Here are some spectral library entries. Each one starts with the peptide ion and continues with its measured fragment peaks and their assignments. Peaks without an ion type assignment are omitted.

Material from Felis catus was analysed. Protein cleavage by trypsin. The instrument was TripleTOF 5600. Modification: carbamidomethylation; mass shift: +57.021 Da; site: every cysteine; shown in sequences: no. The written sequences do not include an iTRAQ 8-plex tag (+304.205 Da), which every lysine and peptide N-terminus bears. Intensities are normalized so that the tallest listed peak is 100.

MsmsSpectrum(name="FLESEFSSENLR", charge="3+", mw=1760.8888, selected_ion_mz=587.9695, MZ=np.array([852.416,763.431,705.356,694.404,618.316,565.363,531.290,452.279,424.281,402.246,305.210,217.082,175.118,102.055]), intensity=np.array([31,17,56,27,25,42,10,100,26,17,19,16,25,11]), ann=["y7","b4-H2O","y6","b3","y5","b2","y4","b1","a1","y3","tag ion","internal ES","y1","immonium E"])
Confidence: near certain

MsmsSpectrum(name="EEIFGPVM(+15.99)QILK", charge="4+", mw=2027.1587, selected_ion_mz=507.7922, MZ=np.array([880.473,677.491,648.378,564.403,563.306,472.227,451.316,434.252]), intensity=np.array([22,14,11,36,70,15,100,77]), ann=["b5","y3","a3","y2","b2","internal PVM(+15.99)Q","y1","b1"])
Confidence: near certain

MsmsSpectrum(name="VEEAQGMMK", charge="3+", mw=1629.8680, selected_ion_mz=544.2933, MZ=np.array([918.468,733.409,662.366,565.333,451.322,404.286,305.213]), intensity=np.array([26,36,47,17,100,78,17]), ann=["b6","b4","b3","y2-NH3","y1","b1","tag ion"])
Confidence: near certain

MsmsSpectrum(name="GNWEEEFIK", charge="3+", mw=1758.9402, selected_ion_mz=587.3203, MZ=np.array([1049.499,920.458,791.400,774.368,711.468,662.347,634.358,564.397,476.275,451.318,448.285,362.235,305.211,259.095,231.098,159.091,102.055]), intensity=np.array([40,35,42,8,19,56,30,37,87,100,11,30,15,18,7,41,12]), ann=["b6","b5","b4","b4-NH3","y3","b3","a3","y2","b2","y1","a2","b1","tag ion","internal EE","internal EE-CO","immonium W","immonium E"])
Confidence: near certain